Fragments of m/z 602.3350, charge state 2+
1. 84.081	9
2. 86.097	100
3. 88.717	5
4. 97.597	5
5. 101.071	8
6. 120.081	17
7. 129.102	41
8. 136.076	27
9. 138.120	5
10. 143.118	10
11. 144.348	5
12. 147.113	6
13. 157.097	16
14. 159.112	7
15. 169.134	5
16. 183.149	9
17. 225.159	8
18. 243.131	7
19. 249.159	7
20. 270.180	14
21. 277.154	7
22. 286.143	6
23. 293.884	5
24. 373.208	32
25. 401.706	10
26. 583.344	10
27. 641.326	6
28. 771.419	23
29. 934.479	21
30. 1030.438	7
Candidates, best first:
  GVIYSTPLPEK 0.99
Formula: C56H90N12O17 | Error: +0.6 ppm | Explained intensity: 71% | Protein: Krueppel-like factor 3 (KLF3, P57682) | Protein's organism: Homo sapiens
Ions assigned: 147.113 [y(1)], 373.208 [y(3)], 583.344 [y(5)], 771.419 [y(7)], 934.479 [y(8)], 157.097 [b(2)], 270.180 [b(3)], 129.102 [a(2)], 249.159 [internal IY-CO], 277.154 [internal IY], 84.081 [Imm-K-NH3], 86.097 [Imm-L/I], 136.076 [Imm-Y]

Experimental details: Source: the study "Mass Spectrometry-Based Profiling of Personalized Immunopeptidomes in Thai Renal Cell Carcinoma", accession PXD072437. Sample origin: Homo sapiens. Conditions of this sample: material: kidney tumour tissue; clinical group: renal cell carcinoma; extract: HLA class I immunopeptides (W6/32 immunoprecipitation); fraction: 2. The workflow contained no protease digestion step. MS/MS acquired on Q Exactive HF.